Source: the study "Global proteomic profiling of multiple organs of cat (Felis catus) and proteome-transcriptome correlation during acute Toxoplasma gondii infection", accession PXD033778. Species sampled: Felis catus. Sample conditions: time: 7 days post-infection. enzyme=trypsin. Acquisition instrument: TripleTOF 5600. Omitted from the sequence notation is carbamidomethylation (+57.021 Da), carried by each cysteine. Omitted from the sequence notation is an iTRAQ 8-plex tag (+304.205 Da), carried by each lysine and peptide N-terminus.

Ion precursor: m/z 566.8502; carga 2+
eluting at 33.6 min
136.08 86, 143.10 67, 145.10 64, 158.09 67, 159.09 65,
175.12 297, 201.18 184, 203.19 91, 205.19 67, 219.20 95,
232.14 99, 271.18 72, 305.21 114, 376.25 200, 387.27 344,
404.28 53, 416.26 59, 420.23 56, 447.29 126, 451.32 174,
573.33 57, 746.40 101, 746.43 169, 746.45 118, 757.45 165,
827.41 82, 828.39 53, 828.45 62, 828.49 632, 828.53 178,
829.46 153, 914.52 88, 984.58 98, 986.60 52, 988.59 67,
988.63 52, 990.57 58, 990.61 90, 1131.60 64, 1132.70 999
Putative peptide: AALADVLR, confident
Theoretical neutral mass: 1131.6919 Da; Error: -5.3 ppm; Share of listed intensity explained: 46%; Bonds covered: 5 of 7; Source protein: EMAP like 4 (EML4, A0ABI7Z535); Protein positions: 57-64; Neutral mass: 1131.686 Da; Order not shown by the fragments: A4-D5, V6-L7
Labelled peaks:
136.08 86 none, 143.10 67 none, 145.10 64 none, 158.09 67 y(1)-NH3, 159.09 65 none,
175.12 297 y(1), 201.18 184 none, 203.19 91 none, 205.19 67 none, 219.20 95 none,
232.14 99 none, 271.18 72 y(2)-NH3, 305.21 114 whole tag, 376.25 200 b(1), 387.27 344 y(3),
404.28 53 none, 416.26 59 none, 420.23 56 none, 447.29 126 b(2), 451.32 174 none,
573.33 57 y(5), 746.40 101 none, 746.43 169 b(5), 746.45 118 none, 757.45 165 y(7),
827.41 82 none, 828.39 53 none, 828.45 62 none, 828.49 632 none, 828.53 178 none,
829.46 153 none, 914.52 88 none, 984.58 98 none, 986.60 52 none, 988.59 67 none,
988.63 52 none, 990.57 58 none, 990.61 90 none, 1131.60 64 none, 1132.70 999 precursor